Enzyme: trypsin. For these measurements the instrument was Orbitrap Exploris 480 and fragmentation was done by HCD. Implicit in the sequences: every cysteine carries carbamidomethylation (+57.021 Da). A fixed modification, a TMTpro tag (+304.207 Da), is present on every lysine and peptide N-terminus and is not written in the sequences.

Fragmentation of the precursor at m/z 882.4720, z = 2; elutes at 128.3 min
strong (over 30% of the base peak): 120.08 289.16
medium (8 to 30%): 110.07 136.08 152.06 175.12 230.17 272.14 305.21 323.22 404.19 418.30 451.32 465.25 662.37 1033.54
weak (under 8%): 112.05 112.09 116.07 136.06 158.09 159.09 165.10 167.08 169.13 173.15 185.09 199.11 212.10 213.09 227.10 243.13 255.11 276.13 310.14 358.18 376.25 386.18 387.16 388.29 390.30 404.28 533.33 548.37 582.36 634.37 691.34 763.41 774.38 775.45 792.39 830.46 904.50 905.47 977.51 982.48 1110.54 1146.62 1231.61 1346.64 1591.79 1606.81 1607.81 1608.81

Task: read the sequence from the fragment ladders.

The precursor sits at m/z 882.4720 with charge 2+, so the neutral mass is 1762.929 Da.

y series, read from the C-terminus, starting from water plus a proton (19.018):
y1 175.12: +156.10 = R
y2 289.16: +114.04 = N
y3 404.19: +115.03 = perhaps D
y? 1231.61: +827.42 = a stretch that the mass alone does not identify
y? 1346.64: +115.03 = D
Last y ion to whole peptide (MH+): 417.30 = L/I with the terminal +304.21

b ions: N-terminus first, starting mass one proton (1.007):
b1 418.30: +417.29 = L/I with the terminal +304.21
b2 533.33: +115.03 = D
b3 662.37: +129.04 = E
b4 775.45: +113.08 = L/I
b5 904.50: +129.05 = E
b6 1033.54: +129.04 = E
b7 1146.62: +113.08 = L/I

b 1146.62 plus y 404.19 differs from the neutral mass plus two protons by 214.13 = a gap that fits L/I + T (order open)

Combined: LDELEEL[214.13][115.03]NR. These steps give only the mass of each gap. L = Leu or Ile.

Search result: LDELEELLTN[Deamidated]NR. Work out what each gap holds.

214.13 Da is LT, whose residues add up to 214.132.
115.03 Da is N[Deamidated], whose residues add up to 115.027.
The peptide's calculated mass is 1762.927 Da.

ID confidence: 99%
Peak assignments:
Imm-R-NH3: 112.09
y1-NH3: 158.09
y1: 175.12
internal-EL: 243.13
y2-NH3: 272.14
y2: 289.16
intact tag: 305.21
y3-H2O: 386.18
y3-NH3: 387.16
a1: 390.30
y3: 404.19
b1: 418.30
b2: 533.33
a3: 634.37
b3: 662.37
b4: 775.45
b5: 904.50
b6: 1033.54
b7: 1146.62
y10: 1231.61
y11: 1346.64